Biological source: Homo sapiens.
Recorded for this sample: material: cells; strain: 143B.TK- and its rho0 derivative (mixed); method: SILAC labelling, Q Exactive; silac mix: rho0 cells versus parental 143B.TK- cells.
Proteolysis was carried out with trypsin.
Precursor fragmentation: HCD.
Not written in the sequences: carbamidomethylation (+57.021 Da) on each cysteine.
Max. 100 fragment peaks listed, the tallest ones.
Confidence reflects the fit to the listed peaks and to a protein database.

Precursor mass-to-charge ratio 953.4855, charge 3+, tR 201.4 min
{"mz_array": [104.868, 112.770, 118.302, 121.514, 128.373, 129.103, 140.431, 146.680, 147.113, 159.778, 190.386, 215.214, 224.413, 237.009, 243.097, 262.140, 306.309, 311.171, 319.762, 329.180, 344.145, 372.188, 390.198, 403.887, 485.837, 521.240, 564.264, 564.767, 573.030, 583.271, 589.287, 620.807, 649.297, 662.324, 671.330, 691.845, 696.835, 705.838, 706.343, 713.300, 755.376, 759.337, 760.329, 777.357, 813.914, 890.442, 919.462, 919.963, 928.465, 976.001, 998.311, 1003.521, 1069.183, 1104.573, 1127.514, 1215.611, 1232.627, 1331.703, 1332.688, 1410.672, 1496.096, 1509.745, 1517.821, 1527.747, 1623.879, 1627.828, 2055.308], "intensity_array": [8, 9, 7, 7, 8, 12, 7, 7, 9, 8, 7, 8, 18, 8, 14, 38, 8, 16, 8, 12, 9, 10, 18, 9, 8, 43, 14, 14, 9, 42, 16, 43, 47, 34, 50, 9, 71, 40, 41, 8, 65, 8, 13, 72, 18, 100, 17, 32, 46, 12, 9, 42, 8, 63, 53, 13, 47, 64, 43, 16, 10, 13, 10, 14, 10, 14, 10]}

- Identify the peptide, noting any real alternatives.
  [Acetyl]-AETDPKTVQDLTSVVQTLLQQMQDK, 0.99

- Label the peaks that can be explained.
  * 147.11 = y(1)
* 262.14 = y(2)
* 390.20 = y(3)
* 521.24 = y(4)
* 649.30 = y(5)
* 777.36 = y(6)
* 890.44 = y(7)
* 1003.52 = y(8)
* 1104.57 = y(9)
* 1232.63 = y(10)
* 1331.70 = y(11)
* 243.10 = b(2)
* 344.15 = b(3)
* 1127.51 = b(10)
* 564.26 = b(10)++
* 620.81 = b(11)++
* 671.33 = b(12)++
* 1527.75 = b(14)
* 813.91 = b(15)++
* 928.47 = b(17)++
* 129.10 = y(1)-H2O
* 372.19 = y(3)-H2O
* 760.33 = y(6)-NH3
* 1215.61 = y(10)-NH3
* 662.32 = b(12)-H2O++
* 1410.67 = b(13)-H2O
* 705.84 = b(13)-H2O++
* 1509.75 = b(14)-H2O
* 755.38 = b(14)-H2O++
* 919.46 = b(17)-H2O++
* 919.96 = b(17)-NH3++
* 976.00 = b(18)-H2O++
* 311.17 = internal TVQ-H2O
* 329.18 = internal TVQ
* 564.77 = b(10)++ M+1
* 706.34 = b(13)-H2O++ M+1